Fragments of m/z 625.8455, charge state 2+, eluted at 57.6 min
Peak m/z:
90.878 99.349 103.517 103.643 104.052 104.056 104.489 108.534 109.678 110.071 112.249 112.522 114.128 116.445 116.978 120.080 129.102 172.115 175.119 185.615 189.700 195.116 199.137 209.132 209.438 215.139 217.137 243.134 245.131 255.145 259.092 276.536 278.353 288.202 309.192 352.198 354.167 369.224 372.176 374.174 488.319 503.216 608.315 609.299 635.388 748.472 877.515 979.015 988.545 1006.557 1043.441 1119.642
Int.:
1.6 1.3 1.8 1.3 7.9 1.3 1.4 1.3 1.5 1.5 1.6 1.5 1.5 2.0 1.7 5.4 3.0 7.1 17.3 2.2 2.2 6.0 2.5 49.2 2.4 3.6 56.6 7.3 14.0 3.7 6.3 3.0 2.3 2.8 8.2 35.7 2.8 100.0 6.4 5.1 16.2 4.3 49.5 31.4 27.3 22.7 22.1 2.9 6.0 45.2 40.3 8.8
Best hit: MLEELFSLIR
Match probability: 99%
Modifications: none; Theoretical neutral mass: 1249.6740 Da; Matched intensity: 45%; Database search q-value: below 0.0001; Neutral mass: 1249.676 Da
Matched peaks: 175.119 = y1, 288.202 = y2, 488.319 = y4, 635.388 = y5, 748.472 = y6, 877.515 = y7, 1006.557 = y8, 1119.642 = y9, 245.131 = b2, 374.174 = b3, 503.216 = b4, 309.192 = y5-H2O 2+, 988.545 = y8-H2O, 217.137 = a2, 215.139 = internal LE-CO, 243.134 = internal LE, 259.092 = internal EE, 354.167 = internal LEE-H2O, 372.176 = internal LEE, 104.052 = immonium M, 120.080 = immonium F

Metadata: Sample origin: Prevotella intermedia ATCC 25611 = DSM 20706. Digested with trypsin. Spectra were acquired on Orbitrap Fusion Lumos.